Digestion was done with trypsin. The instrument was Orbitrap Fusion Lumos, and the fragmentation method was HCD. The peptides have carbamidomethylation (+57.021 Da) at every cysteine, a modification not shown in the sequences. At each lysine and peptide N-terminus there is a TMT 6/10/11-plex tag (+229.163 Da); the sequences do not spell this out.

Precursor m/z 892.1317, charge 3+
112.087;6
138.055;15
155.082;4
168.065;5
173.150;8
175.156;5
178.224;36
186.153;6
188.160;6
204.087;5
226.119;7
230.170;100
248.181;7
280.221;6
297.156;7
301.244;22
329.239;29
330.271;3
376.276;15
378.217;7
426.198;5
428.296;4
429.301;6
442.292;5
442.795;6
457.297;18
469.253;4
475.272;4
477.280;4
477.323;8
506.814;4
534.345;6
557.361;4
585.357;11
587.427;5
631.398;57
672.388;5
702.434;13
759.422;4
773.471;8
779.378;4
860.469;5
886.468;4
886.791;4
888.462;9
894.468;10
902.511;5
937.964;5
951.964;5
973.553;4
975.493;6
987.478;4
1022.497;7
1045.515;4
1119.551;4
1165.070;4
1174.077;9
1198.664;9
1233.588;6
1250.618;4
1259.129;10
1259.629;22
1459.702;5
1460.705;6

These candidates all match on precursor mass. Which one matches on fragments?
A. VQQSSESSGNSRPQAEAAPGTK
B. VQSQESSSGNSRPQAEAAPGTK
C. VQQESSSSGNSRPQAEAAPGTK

A (VQQSSESSGNSRPQAEAAPGTK).

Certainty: 0.99
Marked peaks:
- whole tag, 230.170
- y4, 631.398
- b1, 329.239
- a1, 301.244
- b2, 457.297
- y1, 376.276
- y5, 702.434
- b3, 585.357
- b6, 888.462
- y10, 1198.664
- y2, 477.323
- y6, 773.471
- internal-PQ, 226.119
- internal-PQA, 297.156
- b18++, 1022.497
- b7, 975.493
- y3, 534.345
- b12-NH3 isotope, 1460.705
- b10, 1233.588
- immonium R-NH3, 112.087
- a2, 429.301
- b4, 672.388
- a6, 860.469
- y7, 902.511
- b12-NH3, 1459.702
- internal-PQAE, 426.198
- y21-NH3++, 1165.070
- y19++, 1045.515
- internal-SRPQ, 469.253
- y8, 973.553
- b5, 759.422
- a3, 557.361
- b9, 1119.551
- internal-PG, 155.082